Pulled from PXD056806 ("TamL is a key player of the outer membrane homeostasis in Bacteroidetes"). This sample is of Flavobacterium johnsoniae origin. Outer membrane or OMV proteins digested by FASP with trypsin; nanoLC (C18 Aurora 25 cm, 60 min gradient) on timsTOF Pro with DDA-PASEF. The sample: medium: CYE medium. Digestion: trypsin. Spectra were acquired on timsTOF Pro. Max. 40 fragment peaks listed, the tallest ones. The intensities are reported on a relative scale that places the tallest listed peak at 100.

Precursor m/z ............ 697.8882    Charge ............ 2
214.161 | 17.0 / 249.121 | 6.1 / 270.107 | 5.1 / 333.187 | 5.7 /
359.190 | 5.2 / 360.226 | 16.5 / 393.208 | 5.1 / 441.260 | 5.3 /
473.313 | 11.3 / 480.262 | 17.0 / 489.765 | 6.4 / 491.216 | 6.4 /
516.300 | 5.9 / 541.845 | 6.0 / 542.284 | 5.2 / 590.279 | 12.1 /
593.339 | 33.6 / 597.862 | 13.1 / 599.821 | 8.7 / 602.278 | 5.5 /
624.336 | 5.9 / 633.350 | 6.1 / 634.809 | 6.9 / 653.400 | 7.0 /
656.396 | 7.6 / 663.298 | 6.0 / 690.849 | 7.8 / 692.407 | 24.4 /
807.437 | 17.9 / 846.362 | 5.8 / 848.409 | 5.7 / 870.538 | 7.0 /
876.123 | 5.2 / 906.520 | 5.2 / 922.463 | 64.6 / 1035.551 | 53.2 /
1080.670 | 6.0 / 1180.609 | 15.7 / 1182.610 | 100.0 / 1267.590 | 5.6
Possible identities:
1) VIFIDDVLFTGR (confidence 99%)
Modifications: none | Theoretical neutral mass: 1393.7606 Da | Explained intensity: 63% | Bond coverage: 8 of 11 | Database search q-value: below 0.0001 | Neutral mass: 1393.762 Da | Residues whose order the peaks leave open: V1-I2, T10-R12
Fragment assignments:
m/z 333.19: y3
m/z 480.26: y4
m/z 593.34: y5
m/z 692.41: y6
m/z 807.44: y7
m/z 922.46: y8
m/z 1035.55: y9
m/z 1182.61: y10
m/z 360.23: b3
m/z 473.31: b4
m/z 491.22: int. FIDD